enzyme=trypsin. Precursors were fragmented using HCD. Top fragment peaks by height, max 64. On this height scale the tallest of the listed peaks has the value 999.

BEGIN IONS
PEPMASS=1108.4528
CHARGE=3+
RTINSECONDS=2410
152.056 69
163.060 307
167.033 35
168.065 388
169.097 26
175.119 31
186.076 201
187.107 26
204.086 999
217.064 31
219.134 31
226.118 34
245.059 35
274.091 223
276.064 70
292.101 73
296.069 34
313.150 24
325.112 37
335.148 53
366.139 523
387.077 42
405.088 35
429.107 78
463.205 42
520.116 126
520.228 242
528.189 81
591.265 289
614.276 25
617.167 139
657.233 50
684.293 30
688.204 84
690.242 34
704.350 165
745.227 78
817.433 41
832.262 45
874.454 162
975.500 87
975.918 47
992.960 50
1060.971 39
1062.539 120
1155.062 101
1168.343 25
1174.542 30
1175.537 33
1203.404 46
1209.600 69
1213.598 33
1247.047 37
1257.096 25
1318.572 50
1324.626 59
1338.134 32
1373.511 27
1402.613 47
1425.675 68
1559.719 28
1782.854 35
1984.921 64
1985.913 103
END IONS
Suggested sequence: C(+39.99)TC(+57.02)DPAGSQNEGIC(+57.02)DSYTDFSTGLIAGQC(+57.02)R
Probability correct: 75%
Precursor neutral mass: 3322.337 Da
Interpreted peaks:
591.265 → y5
520.228 → y4
704.350 → y6
874.454 → y8
617.167 → b5
520.116 → b4
1062.539 → y10
975.500 → y9
688.204 → b6
745.227 → b7
1209.600 → y11
1425.675 → y13
1324.626 → y12
335.148 → y2
1318.572 → y24^2+
975.918 → y17^2+
1402.613 → y26^2+
1203.404 → b11
832.262 → b8
387.077 → b3-H2O
463.205 → y3
817.433 → y7
1060.971 → y19^2+
405.088 → b3
245.059 → b2
226.118 → int(PAG)
217.064 → a2
175.119 → y1
1373.511 → b13
313.150 → int(PAGS)